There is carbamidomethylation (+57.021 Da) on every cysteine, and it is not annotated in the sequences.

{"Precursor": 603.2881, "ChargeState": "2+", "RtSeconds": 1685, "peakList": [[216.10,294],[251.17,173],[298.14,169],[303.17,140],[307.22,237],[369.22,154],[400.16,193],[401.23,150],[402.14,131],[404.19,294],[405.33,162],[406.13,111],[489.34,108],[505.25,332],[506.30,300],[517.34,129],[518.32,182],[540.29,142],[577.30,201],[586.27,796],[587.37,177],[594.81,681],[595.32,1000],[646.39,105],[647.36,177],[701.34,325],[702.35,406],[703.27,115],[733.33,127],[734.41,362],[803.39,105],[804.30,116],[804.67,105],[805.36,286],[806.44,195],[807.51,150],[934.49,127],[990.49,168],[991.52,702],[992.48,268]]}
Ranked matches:
#1 SQGEASELTQR: 99%
Modifications: none
Theoretical neutral mass: 1204.5684 Da
Error: -5.6 ppm
Explained intensity: 14%
Bond coverage: 7 of 10
From protein: Uncharacterized protein (AB1Y20_021826, A0AB34JML6)
Location: 49-59
Protein's organism: Prymnesium parvum
Measured neutral mass: 1204.562 Da
Labelled peaks: [(216.10, "b2"), (404.19, "y3"), (990.49, "y9"), (303.17, "y2"), (517.34, "y4"), (733.33, "y6"), (804.30, "y7"), (646.39, "y5")]

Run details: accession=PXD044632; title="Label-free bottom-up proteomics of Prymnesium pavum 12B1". The sample was obtained from Prymnesium parvum. Lyophilized cells lysed in urea/SDS buffer, sonicated, reduced (DTT), alkylated (IAA), trypsin digested; nanoLC C18 (150 mm) 183-min gradient, Orbitrap Fusion positive mode, data-dependent HCD with ion-trap MS2. Experimental condition: strain: 12B1; material: lyophilized cell pellet; extract: tryptic peptides (urea/SDS lysate). Proteins were proteolysed with trypsin. Run on Orbitrap Fusion, fragmented with CID. MS2 resolution: low (0.5 m/z tolerance).